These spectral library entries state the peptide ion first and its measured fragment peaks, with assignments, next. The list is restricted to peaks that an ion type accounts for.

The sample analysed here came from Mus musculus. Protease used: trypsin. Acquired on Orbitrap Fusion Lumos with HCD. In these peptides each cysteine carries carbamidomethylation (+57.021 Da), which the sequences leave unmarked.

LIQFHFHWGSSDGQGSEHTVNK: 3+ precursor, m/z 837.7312
159.09 217 imm(W)
199.18 999 a2
227.17 314 b2
242.15 491 internal-IQ
261.15 514 y2
285.13 247 internal-FH
355.23 334 b3
461.27 238 y4
598.33 280 y5
863.37 221 y16++
871.42 657 y8
923.47 486 b7
1005.44 309 y18++
1005.93 435 y18++ iso1
1039.48 224 y10-NH3
1056.49 504 y10
1070.45 233 y19-NH3++
1078.96 359 y19++
1079.47 540 y19++ iso1
1125.99 234 b20++
1134.49 542 y20-NH3++
1142.99 288 y20++
1258.54 218 y12
1402.60 363 y14
1588.67 217 y15
Confidence: 0.99

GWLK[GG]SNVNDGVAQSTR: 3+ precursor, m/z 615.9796
159.09 125 imm(W)
175.12 154 y1
202.08 118 internal-SN
216.11 307 a2
244.11 511 b2
299.17 469 internal-VAQ
363.20 246 y3
491.26 235 y4
562.30 999 y5
610.30 129 precursor-NH3+++
718.38 331 y7
801.92 213 y14++
802.41 361 y14++ iso1
833.41 342 y8
947.45 330 y9
Confidence: 0.99

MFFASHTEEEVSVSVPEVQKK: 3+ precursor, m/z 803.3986
159.11 68 internal-VS-CO
187.11 47 internal-VS
227.10 51 internal-PE
251.12 195 a2
279.12 120 b2
326.17 48 internal-VPE
364.72 155 y6++
403.27 48 y3
426.18 42 b3
454.23 114 internal-PEVQ
502.33 79 y4
582.32 112 internal-PEVQK
605.25 114 b10++
654.78 42 b11++
655.28 49 b11++ iso1
689.29 93 b12-H2O++
698.30 69 b12++
728.43 999 y6
822.36 36 b7
827.50 139 y7
914.53 409 y8
951.40 50 b8
952.41 57 b8 iso1
1013.60 99 y9
1065.53 57 y19++
1080.45 126 b9
1100.63 212 y10
1209.49 421 b10
1308.56 182 b11
1377.57 195 b12-H2O
1395.60 77 b12
1563.68 87 b14-H2O
Confidence: 0.99